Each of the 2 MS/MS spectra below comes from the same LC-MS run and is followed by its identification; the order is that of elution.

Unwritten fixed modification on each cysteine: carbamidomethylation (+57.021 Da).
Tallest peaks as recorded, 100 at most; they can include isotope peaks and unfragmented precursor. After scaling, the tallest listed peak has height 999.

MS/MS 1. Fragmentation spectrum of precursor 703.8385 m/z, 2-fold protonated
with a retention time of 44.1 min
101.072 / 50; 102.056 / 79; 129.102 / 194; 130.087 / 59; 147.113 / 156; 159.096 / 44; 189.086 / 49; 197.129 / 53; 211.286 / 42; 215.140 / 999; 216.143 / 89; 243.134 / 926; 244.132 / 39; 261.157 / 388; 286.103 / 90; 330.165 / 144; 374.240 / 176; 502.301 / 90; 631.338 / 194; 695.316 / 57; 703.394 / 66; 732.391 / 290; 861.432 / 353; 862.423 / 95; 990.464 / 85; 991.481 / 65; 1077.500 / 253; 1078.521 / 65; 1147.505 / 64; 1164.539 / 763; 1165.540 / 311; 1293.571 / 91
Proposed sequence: LESSEETEQINK (confident, 99%)
Monoisotopic mass: 1405.6573 Da | Matched intensity: 91% | Precursor neutral mass: 1405.662 Da | Stretches of unproven order: none
Peak identities:
mz,ion
101.072,Imm-Q
102.056,Imm-E
129.102,y1-H2O
130.087,y1-NH3
147.113,y1
215.140,a2
216.143,a2 isotope
243.134,b2
244.132,y2-NH3
261.157,y2
330.165,b3
374.240,y3
502.301,y4
631.338,y5
695.316,parent-NH3 2+
732.391,y6
861.432,y7
990.464,y8
1077.500,y9
1147.505,y10-NH3
1164.539,y10
1165.540,y10 isotope
1293.571,y11

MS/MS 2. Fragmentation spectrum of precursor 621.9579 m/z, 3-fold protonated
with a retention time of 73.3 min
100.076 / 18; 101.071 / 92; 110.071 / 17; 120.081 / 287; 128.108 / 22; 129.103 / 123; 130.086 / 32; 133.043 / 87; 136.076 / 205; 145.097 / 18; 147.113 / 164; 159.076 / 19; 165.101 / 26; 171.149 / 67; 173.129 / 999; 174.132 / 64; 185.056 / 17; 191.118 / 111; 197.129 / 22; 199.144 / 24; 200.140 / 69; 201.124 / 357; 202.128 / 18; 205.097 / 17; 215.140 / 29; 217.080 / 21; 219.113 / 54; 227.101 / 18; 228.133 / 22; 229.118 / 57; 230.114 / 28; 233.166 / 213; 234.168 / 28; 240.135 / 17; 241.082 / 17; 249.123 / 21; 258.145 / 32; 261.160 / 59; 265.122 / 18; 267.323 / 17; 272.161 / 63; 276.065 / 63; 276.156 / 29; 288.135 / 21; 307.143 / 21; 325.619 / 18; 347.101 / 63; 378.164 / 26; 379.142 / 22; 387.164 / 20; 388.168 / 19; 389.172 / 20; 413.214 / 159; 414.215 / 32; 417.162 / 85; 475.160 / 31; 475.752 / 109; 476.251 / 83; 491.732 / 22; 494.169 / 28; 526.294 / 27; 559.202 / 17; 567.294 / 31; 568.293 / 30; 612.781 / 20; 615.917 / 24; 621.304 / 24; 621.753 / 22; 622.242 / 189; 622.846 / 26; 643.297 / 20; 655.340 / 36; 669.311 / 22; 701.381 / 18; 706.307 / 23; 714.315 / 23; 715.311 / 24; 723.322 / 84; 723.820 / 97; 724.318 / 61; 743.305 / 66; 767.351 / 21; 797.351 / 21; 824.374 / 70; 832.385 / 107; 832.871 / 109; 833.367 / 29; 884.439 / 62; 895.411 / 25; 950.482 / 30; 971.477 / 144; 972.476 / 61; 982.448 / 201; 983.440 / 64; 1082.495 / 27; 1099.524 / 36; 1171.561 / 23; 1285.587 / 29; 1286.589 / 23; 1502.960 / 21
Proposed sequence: TVAFCDAQSTQEIHEK (confident, 99%)
Monoisotopic mass: 1862.8469 Da | Matched intensity: 59% | Precursor neutral mass: 1862.852 Da | Stretches of unproven order: T1-V2, D6-A7, T10-Q11
Peak identities:
mz,ion
101.071,Imm-Q
110.071,Imm-H
120.081,Imm-F
129.103,y1-H2O
130.086,y1-NH3
133.043,Imm-C(cam)
147.113,y1
173.129,a2
174.132,a2 isotope
191.118,int(AF-CO)
201.124,b2
202.128,b2 isotope
219.113,int(AF)
230.114,int(TQ)
258.145,y2-H2O
272.161,b3
276.065,int(CD)
276.156,y2
347.101,int(CDA)
379.142,int(AFC)
413.214,y3
414.215,y3 isotope
475.160,int(CDAQ)
494.169,int(AFCD)
526.294,y4
643.297,y11 2+
655.340,y5
714.315,y12-H2O 2+
723.322,y12 2+
723.820,y12 2+ isotope
724.318,y12 2+ 2nd isotope
832.385,y14 2+
884.439,y7
971.477,y8
972.476,y8 isotope
1082.495,y9-NH3
1099.524,y9
1285.587,y11
1286.589,y11 isotope

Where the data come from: Source species: Homo sapiens. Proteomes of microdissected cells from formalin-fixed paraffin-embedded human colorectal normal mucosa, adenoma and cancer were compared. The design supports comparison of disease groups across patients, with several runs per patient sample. The sample: material: colorectal tissue, microdissected cells (FFPE); clinical group: adenoma. Fragmentation was done with HCD.